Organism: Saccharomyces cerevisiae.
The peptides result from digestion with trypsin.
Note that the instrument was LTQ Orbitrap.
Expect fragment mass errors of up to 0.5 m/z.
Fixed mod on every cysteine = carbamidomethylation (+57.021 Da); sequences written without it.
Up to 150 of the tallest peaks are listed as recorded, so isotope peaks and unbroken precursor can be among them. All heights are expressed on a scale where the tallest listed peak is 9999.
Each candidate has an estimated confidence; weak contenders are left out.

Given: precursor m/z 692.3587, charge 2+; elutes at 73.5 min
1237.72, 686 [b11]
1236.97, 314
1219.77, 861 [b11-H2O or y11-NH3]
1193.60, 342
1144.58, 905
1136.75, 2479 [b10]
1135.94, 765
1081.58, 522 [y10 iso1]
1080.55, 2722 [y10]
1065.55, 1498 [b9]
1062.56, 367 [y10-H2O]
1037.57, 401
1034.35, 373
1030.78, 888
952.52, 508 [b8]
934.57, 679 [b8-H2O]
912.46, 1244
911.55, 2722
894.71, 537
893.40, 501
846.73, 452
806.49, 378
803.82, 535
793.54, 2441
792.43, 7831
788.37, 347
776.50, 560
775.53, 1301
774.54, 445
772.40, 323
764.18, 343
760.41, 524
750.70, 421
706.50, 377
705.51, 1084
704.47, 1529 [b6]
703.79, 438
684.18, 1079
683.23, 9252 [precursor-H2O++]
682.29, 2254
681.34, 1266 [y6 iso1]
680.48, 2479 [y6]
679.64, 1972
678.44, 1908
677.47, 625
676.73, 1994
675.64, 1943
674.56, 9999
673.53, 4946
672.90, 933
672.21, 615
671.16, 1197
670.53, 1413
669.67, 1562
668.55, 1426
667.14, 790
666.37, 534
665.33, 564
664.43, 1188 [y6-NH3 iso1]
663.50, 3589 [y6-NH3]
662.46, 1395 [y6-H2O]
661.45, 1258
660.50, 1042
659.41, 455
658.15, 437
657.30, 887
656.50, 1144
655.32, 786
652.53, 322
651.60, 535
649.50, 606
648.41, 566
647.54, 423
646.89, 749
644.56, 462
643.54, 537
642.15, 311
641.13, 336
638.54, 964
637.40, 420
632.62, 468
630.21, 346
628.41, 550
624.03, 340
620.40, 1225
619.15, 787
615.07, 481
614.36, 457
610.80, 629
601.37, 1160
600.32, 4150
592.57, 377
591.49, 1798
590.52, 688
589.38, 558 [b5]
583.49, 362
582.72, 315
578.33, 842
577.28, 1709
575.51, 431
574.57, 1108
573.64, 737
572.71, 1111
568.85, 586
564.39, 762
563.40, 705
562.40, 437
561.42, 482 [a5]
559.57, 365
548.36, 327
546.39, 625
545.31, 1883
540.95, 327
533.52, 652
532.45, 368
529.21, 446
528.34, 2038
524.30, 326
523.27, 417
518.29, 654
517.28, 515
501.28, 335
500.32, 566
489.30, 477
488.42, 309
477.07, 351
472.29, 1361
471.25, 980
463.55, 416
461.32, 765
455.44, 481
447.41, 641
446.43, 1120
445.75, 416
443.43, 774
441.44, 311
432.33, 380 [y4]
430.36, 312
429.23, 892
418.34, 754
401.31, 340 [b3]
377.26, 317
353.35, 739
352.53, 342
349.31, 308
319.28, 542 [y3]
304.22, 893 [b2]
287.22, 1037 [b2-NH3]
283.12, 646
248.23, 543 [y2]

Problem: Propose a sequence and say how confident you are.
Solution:
#1 FRPGMDFTLATK: very strong

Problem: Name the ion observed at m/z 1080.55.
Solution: m/z: 1080.55 | Ion: y10 | Description: the last 10 residues (PGMDFTLATK), charge 1+

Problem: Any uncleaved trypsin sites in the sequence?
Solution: None.

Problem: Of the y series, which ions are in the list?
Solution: y2, y3, y4, y6 and y10.